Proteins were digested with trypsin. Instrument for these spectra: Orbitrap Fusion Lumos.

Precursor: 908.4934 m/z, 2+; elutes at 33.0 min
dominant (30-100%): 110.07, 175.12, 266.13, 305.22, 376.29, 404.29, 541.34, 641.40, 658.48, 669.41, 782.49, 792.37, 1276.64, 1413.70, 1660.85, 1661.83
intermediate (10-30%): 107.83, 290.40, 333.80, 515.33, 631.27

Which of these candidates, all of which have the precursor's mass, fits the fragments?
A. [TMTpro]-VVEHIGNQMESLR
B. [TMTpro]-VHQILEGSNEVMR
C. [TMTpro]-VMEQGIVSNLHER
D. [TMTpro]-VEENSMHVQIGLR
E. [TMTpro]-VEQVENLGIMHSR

Choice B ([TMTpro]-VHQILEGSNEVMR). Count of matched b and y ions: 2 for A, 6 for B, 2 for C, 2 for D and 2 for E.

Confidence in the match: 0.99
Matched peaks:
110.07,imm(H)
175.12,y(1)
266.13,internal HQ
305.22,tag ion
376.29,a(1)
404.29,b(1)
541.34,b(2)
641.40,a(3)
669.41,b(3)
782.49,b(4)
792.37,y(7)